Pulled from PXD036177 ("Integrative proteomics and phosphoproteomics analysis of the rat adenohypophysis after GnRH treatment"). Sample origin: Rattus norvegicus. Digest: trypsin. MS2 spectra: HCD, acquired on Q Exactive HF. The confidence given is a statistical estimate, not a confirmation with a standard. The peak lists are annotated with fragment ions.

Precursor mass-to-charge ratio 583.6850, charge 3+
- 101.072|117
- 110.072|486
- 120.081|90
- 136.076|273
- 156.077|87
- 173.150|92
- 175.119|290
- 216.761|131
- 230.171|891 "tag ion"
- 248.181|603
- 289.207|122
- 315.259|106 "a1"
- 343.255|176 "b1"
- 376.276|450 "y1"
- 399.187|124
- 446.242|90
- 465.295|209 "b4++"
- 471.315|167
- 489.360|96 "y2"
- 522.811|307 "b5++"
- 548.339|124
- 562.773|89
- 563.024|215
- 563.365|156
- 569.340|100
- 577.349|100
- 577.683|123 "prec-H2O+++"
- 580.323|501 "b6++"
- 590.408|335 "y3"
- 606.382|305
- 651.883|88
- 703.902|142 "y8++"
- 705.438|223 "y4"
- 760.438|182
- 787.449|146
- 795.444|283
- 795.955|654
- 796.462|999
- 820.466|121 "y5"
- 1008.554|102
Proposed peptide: [+229.1629]-LNK[+229.1629]DN[+0.9840]DTLK[+229.1629], probability 0.99
Molecular formula: C68[13C]12H136N15[15N]3O24 | Monoisotopic mass: 1748.0289 Da | Intensity explained: 37% | Bonds covered: 6 of 8 | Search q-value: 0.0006 | Organism: Rattus norvegicus | Residues the ladder does not order: N2-D4